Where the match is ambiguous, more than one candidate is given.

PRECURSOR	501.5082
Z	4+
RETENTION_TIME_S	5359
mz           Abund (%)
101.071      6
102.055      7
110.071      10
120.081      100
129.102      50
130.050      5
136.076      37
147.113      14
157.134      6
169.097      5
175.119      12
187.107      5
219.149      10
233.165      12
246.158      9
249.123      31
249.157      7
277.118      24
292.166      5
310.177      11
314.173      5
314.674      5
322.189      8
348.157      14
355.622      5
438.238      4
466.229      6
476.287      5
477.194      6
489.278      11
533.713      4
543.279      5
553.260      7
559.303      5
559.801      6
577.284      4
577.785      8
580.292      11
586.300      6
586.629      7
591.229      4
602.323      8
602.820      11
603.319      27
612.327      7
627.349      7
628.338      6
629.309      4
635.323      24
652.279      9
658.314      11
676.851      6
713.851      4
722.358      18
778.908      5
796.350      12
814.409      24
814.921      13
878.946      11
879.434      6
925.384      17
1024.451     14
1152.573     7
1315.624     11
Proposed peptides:
1) VFEALKYKVENEDQYK, probability 0.99
Mods: none
Chemical formula: C92H139N21O29
Calculated mass: 2002.0048 Da
Mass error: -0.5 ppm
Matched intensity: 66%
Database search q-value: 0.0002
Neutral mass: 2002.004 Da
Annotated peaks: 147.113 y1; 310.177 y2; 438.238 y3; 553.260 y4; 796.350 y6; 925.384 y7; 1024.451 y8; 1152.573 y9; 1315.624 y10; 658.314 y10++; 722.358 y11++; 778.908 y12++; 814.409 y13++; 543.279 y13+++; 878.946 y14++; 586.300 y14+++; 635.323 y15+++; 129.102 y1-H2O; 292.166 y2-H2O; 713.851 y11-NH3++; 219.149 a2; 249.123 int(FE-CO); 277.118 int(FE); 314.173 int(EAL); 348.157 int(FEA); 476.287 int(ALKY); 101.071 imm Q; 102.055 imm E; 120.081 imm F; 136.076 imm Y; 586.629 y14+++ iso1

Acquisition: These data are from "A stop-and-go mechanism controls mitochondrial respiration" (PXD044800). Source species: Saccharomyces cerevisiae. Sample conditions: material: mitochondria. Digestion enzyme: trypsin. Note that the instrument was Orbitrap Exploris 480.